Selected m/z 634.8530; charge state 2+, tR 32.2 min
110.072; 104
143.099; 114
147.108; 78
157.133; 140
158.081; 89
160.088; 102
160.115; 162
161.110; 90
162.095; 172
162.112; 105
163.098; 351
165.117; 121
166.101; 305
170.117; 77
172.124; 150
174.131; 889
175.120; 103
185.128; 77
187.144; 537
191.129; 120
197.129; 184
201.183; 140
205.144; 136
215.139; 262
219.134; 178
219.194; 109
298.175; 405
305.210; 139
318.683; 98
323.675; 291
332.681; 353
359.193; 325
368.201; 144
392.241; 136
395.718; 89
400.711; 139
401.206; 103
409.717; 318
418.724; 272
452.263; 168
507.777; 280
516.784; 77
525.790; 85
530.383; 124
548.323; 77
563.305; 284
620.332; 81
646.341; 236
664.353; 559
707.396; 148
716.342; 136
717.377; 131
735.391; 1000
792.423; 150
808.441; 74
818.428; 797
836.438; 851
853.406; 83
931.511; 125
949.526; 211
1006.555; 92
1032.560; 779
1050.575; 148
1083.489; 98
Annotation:
- 219.134: y2
- 305.210: intact tag
- 392.241: b1
- 563.305: b3
- 646.341: b4-18
- 664.353: b4
- 707.396: a5
- 717.377: b5-18
- 735.391: b5
- 808.441: a6
- 818.428: b6-18
- 836.438: b6
- 931.511: b7-18
- 949.526: b7
- 1032.560: b8-18
- 1050.575: b8
Candidate: [iTRAQ8plex]-SGNTATLTIS
Est. probability: 99%
PTMs: an iTRAQ 8-plex tag on the N-terminus; Elemental formula: C46[13C]7H93N14[15N]O20; Theoretical neutral mass: 1267.6926 Da; Precursor mass error: -0.9 ppm; Precursor neutral mass: 1267.691 Da; Stretches of unproven order: G2-N3, I9-S10

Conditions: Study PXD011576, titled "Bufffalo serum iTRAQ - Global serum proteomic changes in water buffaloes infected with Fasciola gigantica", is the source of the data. Sample organism: Bos taurus. The sample: material: serum; extract: abundant protein depletion (ProteoMiner), tryptic peptides. The proteins underwent trypsin digestion. Fragment spectra were generated by HCD and measured on LTQ Orbitrap.